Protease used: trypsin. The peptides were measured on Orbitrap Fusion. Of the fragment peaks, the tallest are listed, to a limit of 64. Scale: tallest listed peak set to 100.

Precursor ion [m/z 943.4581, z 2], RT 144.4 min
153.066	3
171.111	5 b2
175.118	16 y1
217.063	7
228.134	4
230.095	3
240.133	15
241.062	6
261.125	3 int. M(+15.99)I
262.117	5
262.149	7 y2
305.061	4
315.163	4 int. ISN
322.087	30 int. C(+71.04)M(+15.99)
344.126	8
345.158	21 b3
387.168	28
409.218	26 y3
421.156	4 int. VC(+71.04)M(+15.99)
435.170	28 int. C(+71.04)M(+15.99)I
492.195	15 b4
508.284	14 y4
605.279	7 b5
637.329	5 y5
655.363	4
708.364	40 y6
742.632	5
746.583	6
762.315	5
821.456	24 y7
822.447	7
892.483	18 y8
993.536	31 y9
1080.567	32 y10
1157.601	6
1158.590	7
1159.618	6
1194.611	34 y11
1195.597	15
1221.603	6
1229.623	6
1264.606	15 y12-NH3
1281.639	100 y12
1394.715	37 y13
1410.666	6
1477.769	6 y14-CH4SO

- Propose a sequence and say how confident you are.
  AVC(+71.04)M(+15.99)ISNSTAIAEVFSR
Confidence: high
Other contenders: none

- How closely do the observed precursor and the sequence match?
  Using the theoretical m/z of 943.4610, one obtains an error of -3.0 ppm.

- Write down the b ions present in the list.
  b2, b3, b4 and b5.